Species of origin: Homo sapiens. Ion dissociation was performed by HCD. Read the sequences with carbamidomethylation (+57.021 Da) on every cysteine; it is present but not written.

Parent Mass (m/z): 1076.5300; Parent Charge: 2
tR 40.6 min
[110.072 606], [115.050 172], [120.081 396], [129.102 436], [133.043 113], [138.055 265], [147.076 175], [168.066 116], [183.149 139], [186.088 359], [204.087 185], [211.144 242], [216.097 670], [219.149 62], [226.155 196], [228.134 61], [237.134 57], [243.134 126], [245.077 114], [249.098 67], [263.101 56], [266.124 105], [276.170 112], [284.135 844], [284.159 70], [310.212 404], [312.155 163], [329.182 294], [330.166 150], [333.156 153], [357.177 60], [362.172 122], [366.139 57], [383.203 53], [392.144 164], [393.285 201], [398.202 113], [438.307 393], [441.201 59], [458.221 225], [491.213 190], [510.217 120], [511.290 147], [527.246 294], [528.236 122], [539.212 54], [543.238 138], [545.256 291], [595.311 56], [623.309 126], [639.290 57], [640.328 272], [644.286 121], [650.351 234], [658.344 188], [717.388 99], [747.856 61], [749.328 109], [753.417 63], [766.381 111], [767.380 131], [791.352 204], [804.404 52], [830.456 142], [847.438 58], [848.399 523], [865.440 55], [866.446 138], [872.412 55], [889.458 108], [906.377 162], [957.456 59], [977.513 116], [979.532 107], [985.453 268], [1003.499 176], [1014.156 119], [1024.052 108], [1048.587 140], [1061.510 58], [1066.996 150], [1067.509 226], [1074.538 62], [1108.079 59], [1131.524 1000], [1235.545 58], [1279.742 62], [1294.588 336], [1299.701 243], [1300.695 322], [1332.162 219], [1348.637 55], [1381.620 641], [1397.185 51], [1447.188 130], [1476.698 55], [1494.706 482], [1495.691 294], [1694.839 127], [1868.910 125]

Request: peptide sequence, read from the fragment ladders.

Since the precursor at m/z 1076.5300 has charge 2+, its neutral mass is 2151.045 Da.

The y ladder begins at 19.018 (water plus a proton) and is read from the C-terminus:
y1 147.076: +128.058 = Q
y2 284.135: +137.059 = H
y3 383.203: +99.068 = V
y4 543.238: +160.035 = C(+57.02)
y5 644.286: +101.048 = T
y6 791.352: +147.066 = F
y7 906.377: +115.025 = D
y9 1131.524: +225.147 = perhaps K + P (order unknown)
y10 1294.588: +163.064 = Y
y11 1381.620: +87.032 = S
y12 1494.706: +113.086 = L/I
How far from the last y ion to MH+? 657.35 = a gap that this step does not resolve

b series | from N-terminus | start H+ (1.007):
b2 216.097: +215.090 = perhaps N + T, or Q + S (order unknown)
b3 329.182: +113.085 = L/I
b4 458.221: +129.039 = E
b5 545.256: +87.035 = S
b6 658.344: +113.088 = L/I
b(n) 1868.910: +1210.566 = a gap that this step does not resolve
(MH+ - H2O) less the final b ion: 265.13 = perhaps H + Q (order unknown)

Partial sequence: [gap 215.090]LESLLSY[gap 225.147]DFTCVHQ. Each L may be isoleucine.

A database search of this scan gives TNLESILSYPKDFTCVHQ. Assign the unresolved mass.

Gap 215.090 -> TN (215.091)
Gap 225.147 -> PK (225.148)
Calculated mass 2151.031 Da; observed 2151.045 Da.

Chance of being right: 90%
Fragment matches: y1 +Q at 147.076, y2 +H at 284.135, y3 +V at 383.203, y4 +C at 543.238, y5 +T at 644.286, y6 +F at 791.352, y7 +D at 906.377, y9 +PK at 1131.524, y10 +Y at 1294.588, y11 +S at 1381.620, y12 +L at 1494.706, y12(2+) at 747.856, y13(2+) +I at 804.404, b2 +TN at 216.097, b3 +L at 329.182, b4 +E at 458.221, b5 +S at 545.256, b6 +I at 658.344, b16 at 1868.910, b17(2+) +H at 1003.499, y2-H2O at 266.124, y10-NH3(2+) at 639.290, y12-H2O at 1476.698, b3-NH3 at 312.155, b4-NH3 at 441.201, b5-H2O at 527.246, b5-NH3 at 528.236, b6-H2O at 640.328, b7-H2O at 753.417, parent-H2O(2+) at 1067.509, int. PK at 226.155, int. NL at 228.134, int. VH at 237.134, int. LE at 243.134, int. DF at 263.101, int. LES at 330.166, int. NLE at 357.177, int. PKDFTC at 749.328, imm. H at 110.072, imm. F at 120.081, imm. C(cam) at 133.043